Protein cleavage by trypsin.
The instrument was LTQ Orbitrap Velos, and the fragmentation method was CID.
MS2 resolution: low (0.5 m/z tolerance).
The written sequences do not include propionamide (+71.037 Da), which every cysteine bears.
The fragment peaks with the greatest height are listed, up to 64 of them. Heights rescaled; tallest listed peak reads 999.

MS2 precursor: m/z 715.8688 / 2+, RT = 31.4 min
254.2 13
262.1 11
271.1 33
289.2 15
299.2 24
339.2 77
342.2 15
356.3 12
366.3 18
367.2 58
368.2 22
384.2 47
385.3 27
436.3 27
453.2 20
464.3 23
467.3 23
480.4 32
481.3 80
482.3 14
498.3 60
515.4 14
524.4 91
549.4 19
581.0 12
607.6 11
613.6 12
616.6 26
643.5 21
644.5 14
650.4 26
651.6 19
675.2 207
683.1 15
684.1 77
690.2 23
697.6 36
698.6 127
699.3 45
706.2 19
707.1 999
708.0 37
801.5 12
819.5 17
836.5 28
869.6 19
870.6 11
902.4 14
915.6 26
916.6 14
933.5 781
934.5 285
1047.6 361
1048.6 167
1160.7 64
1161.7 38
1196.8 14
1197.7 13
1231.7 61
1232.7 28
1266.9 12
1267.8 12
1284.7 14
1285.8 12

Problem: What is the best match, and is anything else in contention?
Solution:
#1 QAAINPEGTIM[Oxidation]AAK [near certain, 99%]

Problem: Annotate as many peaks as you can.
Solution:
367.2 b4-NH3
384.2 b4
436.3 y4
467.3 y9++
480.4 b5-H2O
481.3 b5-NH3
482.3 b5-NH3 iso1
498.3 b5
524.4 y10++
549.4 y5
616.6 y12++
650.4 y6
707.1 precursor-H2O++
836.5 y8
915.6 y9-H2O
933.5 y9
934.5 y9 iso1
1047.6 y10
1048.6 y10 iso1
1160.7 y11
1161.7 y11 iso1
1231.7 y12
1232.7 y12 iso1

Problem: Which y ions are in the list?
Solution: y4, y5, y6, y8, y9, y10, y11 and y12.

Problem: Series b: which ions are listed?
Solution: b4 and b5.